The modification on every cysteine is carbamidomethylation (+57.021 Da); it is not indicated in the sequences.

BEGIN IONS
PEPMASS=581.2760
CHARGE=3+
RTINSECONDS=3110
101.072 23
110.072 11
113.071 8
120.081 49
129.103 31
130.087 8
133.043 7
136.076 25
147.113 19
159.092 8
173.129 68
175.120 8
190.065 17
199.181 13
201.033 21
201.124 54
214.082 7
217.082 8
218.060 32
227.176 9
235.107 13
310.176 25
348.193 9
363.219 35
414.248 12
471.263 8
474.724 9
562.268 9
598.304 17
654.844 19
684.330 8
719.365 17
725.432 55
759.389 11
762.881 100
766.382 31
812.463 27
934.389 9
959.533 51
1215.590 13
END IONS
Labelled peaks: {"y1+ +K": 147.113, "y2+ +Y": 310.176, "y6+": 766.382, "y9++ +CRI": 598.304, "y10++ +L": 654.844, "y11++ +E": 719.365, "y12++ +S": 762.881, "y13+++ +C": 562.268, "b2+ +GC": 218.060, "y1-H2O+": 129.103, "y1-NH3+": 130.087, "a2+": 190.065, "immonium C(cam)": 133.043, "immonium Y": 136.076}
Match: GCSELCRIPMVEYK (confidence 0.99)
Mods: only the fixed ones; Precursor mass error: +3.7 ppm; Bonds covered: 8 of 13; Source protein: Signal-induced proliferation-associated 1-like protein 2 (SIPA1L2, Q9P2F8); Protein positions: 1033-1046

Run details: The sample was obtained from Homo sapiens. Sample details: extract: K-GG peptide immunoprecipitation; treatment: none. For digestion, trypsin was used. Fragmentation by HCD.